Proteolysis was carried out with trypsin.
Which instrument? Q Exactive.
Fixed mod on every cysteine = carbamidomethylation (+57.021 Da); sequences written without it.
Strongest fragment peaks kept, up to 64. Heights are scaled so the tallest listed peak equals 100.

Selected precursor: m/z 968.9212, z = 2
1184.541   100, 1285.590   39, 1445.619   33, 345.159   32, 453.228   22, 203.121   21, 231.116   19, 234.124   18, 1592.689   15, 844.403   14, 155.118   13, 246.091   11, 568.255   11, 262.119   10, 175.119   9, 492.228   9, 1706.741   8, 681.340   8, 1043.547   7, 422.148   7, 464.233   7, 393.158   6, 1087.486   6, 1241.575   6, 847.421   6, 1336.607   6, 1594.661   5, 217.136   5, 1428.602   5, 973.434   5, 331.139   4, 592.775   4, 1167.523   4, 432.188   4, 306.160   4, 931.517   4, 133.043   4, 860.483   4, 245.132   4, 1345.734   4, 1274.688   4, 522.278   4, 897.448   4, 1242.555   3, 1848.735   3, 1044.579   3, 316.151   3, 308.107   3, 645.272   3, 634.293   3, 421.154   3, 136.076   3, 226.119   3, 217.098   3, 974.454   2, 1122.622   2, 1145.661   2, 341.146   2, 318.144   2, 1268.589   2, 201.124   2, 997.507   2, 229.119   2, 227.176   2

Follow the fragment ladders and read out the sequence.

The precursor is at m/z 968.9212, its charge is 2+, and its neutral mass is 1935.828 Da.

Take water plus a proton (19.018) as the start and read the y series from the C-terminus:
y1 175.119: +156.101 = R
y2 306.160: +131.041 = M
y3 453.228: +147.068 = F
y4 568.255: +115.027 = D
y5 681.340: +113.085 = L/I
y6 844.403: +163.063 = Y
y8 1087.486: +243.083 = a gap (could be D + Q, or E + N, or G + W, in either order)
y9 1184.541: +97.055 = P
y10 1285.590: +101.049 = T
y11 1445.619: +160.029 = C(+57.02)
y12 1592.689: +147.070 = F
y13 1706.741: +114.052 = N
The gap from the last y ion to the whole peptide (MH+) is 230.09, which corresponds to a gap (could be E + T, or M + V, in either order)

b ions: N-terminus first, starting mass one proton (1.007):
b2 231.116: +230.109 = a gap (could be E + T, or M + V, in either order)
b3 345.159: +114.043 = N
b4 492.228: +147.069 = F

Together the steps give {230.109}NFCTP{243.083}YLDFMR, with each open stretch written as its mass. L stands for leucine or isoleucine, which have the same mass.

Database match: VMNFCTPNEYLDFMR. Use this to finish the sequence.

VM weighs 230.109, for the gap of 230.109.
NE weighs 243.086, for the gap of 243.083.
Total: 1935.832 Da calculated, 1935.828 Da from the precursor.

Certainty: near certain
Fragment annotation:
- 133.043: imm C(cam)
- 136.076: imm Y
- 175.119: y1
- 201.124: internal-LD-CO
- 203.121: a2
- 229.119: internal-LD
- 231.116: b2
- 234.124: internal-NF-CO
- 246.091: internal-MN
- 262.119: internal-NF
- 306.160: y2
- 308.107: internal-FC
- 341.146: internal-PNE
- 345.159: b3
- 393.158: internal-MNF
- 422.148: internal-NFC
- 453.228: y3
- 464.233: a4
- 492.228: b4
- 568.255: y4
- 592.775: y9++
- 634.293: y10-H2O++
- 681.340: y5
- 844.403: y6
- 1087.486: y8
- 1167.523: y9-NH3
- 1184.541: y9
- 1285.590: y10
- 1428.602: y11-NH3
- 1445.619: y11
- 1592.689: y12
- 1706.741: y13